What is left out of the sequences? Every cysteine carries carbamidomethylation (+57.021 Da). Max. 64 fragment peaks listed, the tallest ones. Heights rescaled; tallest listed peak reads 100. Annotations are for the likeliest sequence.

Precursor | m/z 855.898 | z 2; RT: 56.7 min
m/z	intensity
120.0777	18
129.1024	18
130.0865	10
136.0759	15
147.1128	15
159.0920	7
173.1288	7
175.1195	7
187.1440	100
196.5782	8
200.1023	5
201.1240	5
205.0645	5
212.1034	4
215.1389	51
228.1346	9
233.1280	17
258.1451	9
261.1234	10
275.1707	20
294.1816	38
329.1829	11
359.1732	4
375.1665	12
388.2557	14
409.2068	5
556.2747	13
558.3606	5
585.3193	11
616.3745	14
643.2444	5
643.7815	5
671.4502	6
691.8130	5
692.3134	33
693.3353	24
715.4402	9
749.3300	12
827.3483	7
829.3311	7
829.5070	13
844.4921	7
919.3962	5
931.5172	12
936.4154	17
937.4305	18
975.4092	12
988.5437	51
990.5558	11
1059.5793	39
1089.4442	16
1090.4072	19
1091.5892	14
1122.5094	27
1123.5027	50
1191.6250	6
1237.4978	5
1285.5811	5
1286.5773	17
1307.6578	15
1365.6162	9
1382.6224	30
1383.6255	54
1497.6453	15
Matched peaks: 147.1128: y1, 294.1816: y2, 409.2068: y3, 556.2747: y4, 693.3353: y5, 936.4154: y7, 1122.5094: y8, 1285.5811: y9, 1382.6224: y10, 691.8130: y10²⁺, 215.1389: b2, 329.1829: b3, 129.1024: y1-H2O, 130.0865: y1-NH3, 919.3962: y7-NH3, 1365.6162: y10-NH3, 187.1440: a2, 375.1665: int(NPY), 827.3483: int(PYWNEH), 136.0759: imm. Y, 159.0920: imm. W
Peptide matches:
1) TLNPYWNEHFDFK (99%)
PTMs: none | Explained intensity: 41% | Cleavages seen: 10 of 12 | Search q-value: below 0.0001 | Protein: E3 ubiquitin-protein ligase (SMACR_06117, A0A8S8ZZX6) | Location: 56-68 | Species: Sordaria macrospora | Order not shown by the fragments: T1-L2, N7-E8

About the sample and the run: Source organism: Sordaria macrospora. Sample details: strain: R19027 (wild type); genotype: wild type; genome: PRJNA391581; material: mycelium; time: 7 days; medium: BMM liquid medium; method: trypsin digestion, pH 8. Peptides were generated by digestion with trypsin.